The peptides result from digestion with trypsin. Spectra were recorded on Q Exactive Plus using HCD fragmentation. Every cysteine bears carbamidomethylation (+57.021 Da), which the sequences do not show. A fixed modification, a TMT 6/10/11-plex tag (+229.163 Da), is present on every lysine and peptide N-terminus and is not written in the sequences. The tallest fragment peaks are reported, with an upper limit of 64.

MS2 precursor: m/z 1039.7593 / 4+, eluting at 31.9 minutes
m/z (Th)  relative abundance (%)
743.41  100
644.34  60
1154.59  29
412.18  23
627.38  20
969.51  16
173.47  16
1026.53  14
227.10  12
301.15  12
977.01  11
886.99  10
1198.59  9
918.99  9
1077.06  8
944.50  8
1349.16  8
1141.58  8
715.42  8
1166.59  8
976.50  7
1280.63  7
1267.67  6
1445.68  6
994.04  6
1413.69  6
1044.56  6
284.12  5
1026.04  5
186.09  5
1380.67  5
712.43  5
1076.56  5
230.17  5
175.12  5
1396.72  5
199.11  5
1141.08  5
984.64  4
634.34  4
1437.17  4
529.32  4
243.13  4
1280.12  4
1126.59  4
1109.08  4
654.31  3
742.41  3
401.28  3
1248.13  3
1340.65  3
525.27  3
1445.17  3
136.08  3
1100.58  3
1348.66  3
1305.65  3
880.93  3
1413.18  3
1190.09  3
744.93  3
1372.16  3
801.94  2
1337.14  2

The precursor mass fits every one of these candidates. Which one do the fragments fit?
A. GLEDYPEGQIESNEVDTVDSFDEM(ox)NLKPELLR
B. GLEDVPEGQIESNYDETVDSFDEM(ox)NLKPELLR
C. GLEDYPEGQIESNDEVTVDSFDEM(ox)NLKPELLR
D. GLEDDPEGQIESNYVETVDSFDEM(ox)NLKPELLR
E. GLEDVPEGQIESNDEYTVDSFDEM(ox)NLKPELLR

B; GLEDVPEGQIESNYDETVDSFDEM(ox)NLKPELLR.

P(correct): 99%
Assigned peaks: {"Y immonium": 136.08, "y1": 175.12, "int(GQ)": 186.09, "int(PE-CO)": 199.11, "int(PE)": 227.10, "cleaved tag": 230.17, "int(LE)": 243.13, "int(PEG)": 284.12, "y3": 401.28, "int(PEGQ)": 412.18, "int(PEGQI)": 525.27, "b3": 529.32, "y5": 627.38, "b4": 644.34, "int(PEGQIE)": 654.31, "a5": 715.42, "b5": 743.41, "y11++": 801.94, "y13-CH4SO++": 886.99, "y13++": 918.99, "y14-CH4SO++": 944.50, "b7": 969.51, "y14++": 976.50, "y14++ 13C": 977.01, "y6": 984.64, "y15-CH4SO++": 994.04, "y15++": 1026.04, "b8": 1026.53, "y16-CH4SO++": 1044.56, "y16++": 1076.56, "y16++ 13C": 1077.06, "y17-CH4SO++": 1109.08, "a9": 1126.59, "y17++": 1141.08, "y17++ 13C": 1141.58, "b9": 1154.59, "y18-CH4SO++": 1166.59, "y18-NH3++": 1190.09, "y18++": 1198.59, "y19-CH4SO++": 1248.13, "b10": 1267.67, "y19++": 1280.12, "y19++ 13C": 1280.63, "y20++": 1337.14, "y21-CH4SO++": 1348.66, "y21-CH4SO++ 13C": 1349.16, "y21-NH3++": 1372.16, "y21++": 1380.67, "b11": 1396.72, "y22-CH4SO++": 1413.18, "y22-CH4SO++ 13C": 1413.69, "y22++": 1445.17, "y22++ 13C": 1445.68}